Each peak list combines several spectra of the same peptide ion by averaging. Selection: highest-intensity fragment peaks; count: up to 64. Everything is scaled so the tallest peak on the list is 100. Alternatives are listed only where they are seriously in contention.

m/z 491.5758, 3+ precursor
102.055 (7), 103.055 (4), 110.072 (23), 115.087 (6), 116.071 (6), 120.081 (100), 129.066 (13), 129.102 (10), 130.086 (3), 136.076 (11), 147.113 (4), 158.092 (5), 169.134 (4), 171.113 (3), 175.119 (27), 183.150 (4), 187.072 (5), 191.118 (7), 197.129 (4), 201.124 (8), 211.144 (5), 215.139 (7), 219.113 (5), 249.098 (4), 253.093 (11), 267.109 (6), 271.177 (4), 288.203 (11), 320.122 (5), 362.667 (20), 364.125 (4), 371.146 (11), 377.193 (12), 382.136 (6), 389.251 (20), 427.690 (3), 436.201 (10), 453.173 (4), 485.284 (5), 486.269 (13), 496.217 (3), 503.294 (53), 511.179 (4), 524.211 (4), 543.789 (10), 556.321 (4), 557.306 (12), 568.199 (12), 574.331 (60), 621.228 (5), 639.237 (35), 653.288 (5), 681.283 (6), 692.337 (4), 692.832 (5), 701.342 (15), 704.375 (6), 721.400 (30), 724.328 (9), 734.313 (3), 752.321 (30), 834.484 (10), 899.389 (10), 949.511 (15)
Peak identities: y1 +R at 175.119, y2 +L at 288.203, y3 +T at 389.251, y4 +N at 503.294, y5 +A at 574.331, y6 +F at 721.400, y7 +I at 834.484, y8 +D at 949.511, y9++ +H at 543.789, y12++ +GEE at 701.342, b2 +AG at 129.066, b5 +EEH at 524.211, b6 +D at 639.237, b6++ at 320.122, b7 +I at 752.321, b8 +F at 899.389, y1-NH3 at 158.092, y2-NH3 at 271.177, y4-H2O at 485.284, y4-NH3 at 486.269, y5-H2O at 556.321, y5-NH3 at 557.306, y6-NH3 at 704.375, y12-H2O++ at 692.337, y12-NH3++ at 692.832, b6-H2O at 621.228, b7-H2O at 734.313, a5 at 496.217, a7 at 724.328, int. GE at 187.072, int. FA-CO at 191.118, int. TL-H2O at 197.129, int. TL at 215.139, int. FA at 219.113, int. EH-H2O at 249.098, int. HD at 253.093, int. EH at 267.109, int. EHD-H2O at 364.125, int. EHD at 382.136, int. GEEH at 453.173, int. EEHD at 511.179, imm E at 102.055, imm H at 110.072, imm F at 120.081
Putative peptide: AGEEHDIFANTLR [99%]
Molecular formula: C63H97N19O22 | Theoretical neutral mass: 1471.7056 Da

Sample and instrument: Species: Escherichia coli. How were the ions fragmented? By HCD.